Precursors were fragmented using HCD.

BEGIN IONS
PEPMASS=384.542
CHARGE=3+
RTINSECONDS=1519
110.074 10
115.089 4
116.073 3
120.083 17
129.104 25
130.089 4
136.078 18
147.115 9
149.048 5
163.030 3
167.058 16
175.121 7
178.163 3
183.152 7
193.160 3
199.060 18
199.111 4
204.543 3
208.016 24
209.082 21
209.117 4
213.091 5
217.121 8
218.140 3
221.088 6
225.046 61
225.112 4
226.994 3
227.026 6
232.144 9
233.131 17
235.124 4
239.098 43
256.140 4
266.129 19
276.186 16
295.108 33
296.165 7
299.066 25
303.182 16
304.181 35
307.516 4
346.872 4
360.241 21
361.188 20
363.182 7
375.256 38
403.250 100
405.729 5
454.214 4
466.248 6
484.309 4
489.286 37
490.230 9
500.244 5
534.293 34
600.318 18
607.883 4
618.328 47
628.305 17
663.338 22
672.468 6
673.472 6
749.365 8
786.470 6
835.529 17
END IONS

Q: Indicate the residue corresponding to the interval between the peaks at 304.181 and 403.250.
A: Between the peaks lies a gap of 99.069, matching valine (V), for which the residue mass is 99.068.

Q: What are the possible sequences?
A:
- RFVMEEGRK (99%)

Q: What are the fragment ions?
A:
  120.08 F immonium
  129.10 y1-H2O
  130.09 y1-NH3
  147.12 y1
  276.19 a2
  304.18 b2
  360.24 y3
  375.26 a3
  403.25 b3
  489.29 y4
  534.29 b4
  600.32 y5-H2O
  618.33 y5
  663.34 b5
  749.37 y6

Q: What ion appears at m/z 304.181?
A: m/z 304.181 is labelled b2, which refers to the first 2 residues (RF), charge 1+.